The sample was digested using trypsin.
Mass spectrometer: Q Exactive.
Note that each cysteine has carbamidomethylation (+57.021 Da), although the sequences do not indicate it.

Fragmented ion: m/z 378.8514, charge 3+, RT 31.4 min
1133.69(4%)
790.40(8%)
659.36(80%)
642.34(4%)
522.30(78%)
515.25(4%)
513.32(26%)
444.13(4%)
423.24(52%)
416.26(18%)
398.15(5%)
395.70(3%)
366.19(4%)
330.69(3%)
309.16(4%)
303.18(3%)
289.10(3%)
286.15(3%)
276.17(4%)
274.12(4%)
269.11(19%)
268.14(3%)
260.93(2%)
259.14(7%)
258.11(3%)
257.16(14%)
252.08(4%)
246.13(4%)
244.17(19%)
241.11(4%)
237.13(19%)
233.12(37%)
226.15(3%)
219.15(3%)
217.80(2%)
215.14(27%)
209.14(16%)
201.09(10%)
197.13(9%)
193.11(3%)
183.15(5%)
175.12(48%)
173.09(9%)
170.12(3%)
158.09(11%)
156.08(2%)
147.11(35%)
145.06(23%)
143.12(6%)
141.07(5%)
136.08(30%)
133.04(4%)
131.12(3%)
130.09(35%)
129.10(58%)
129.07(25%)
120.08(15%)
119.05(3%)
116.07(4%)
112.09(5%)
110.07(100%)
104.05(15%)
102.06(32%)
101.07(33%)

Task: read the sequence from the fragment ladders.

Since the precursor at m/z 378.8514 has charge 3+, its neutral mass is 1133.532 Da.

y ions read from the C-terminal end; the starting point is water plus a proton (19.018):
y1 175.12: +156.10 = R
y2 276.17: +101.05 = T
y3 423.24: +147.07 = F
y4 522.30: +99.06 = V
y5 659.36: +137.06 = H
y6 790.40: +131.04 = M
Last y ion to MH+: 344.14 = unidentified residues

What the steps support is <gap 344.14>MHVFTR; they leave the rest open.

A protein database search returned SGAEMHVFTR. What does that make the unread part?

- SGAE: calculated 344.133, observed 344.14
Peptide mass: 1133.529 Da (calculated).

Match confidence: 0.99
Peak assignments:
| m/z | ion |
|---|---|
| 102.06 | imm. E |
| 104.05 | imm. M |
| 110.07 | imm. H |
| 112.09 | imm. R-NH3 |
| 120.08 | imm. F |
| 129.07 | internal GA |
| 145.06 | b2 |
| 158.09 | y1-NH3 |
| 173.09 | internal AE-CO |
| 175.12 | y1 |
| 201.09 | internal AE |
| 209.14 | internal HV-CO |
| 237.13 | internal HV |
| 241.11 | internal MH-CO |
| 258.11 | internal GAE |
| 259.14 | y2-NH3 |
| 269.11 | internal MH |
| 276.17 | y2 |
| 395.70 | y6++ |
| 398.15 | internal EMH |
| 423.24 | y3 |
| 515.25 | y9-H2O++ |
| 522.30 | y4 |
| 642.34 | y5-NH3 |
| 659.36 | y5 |
| 790.40 | y6 |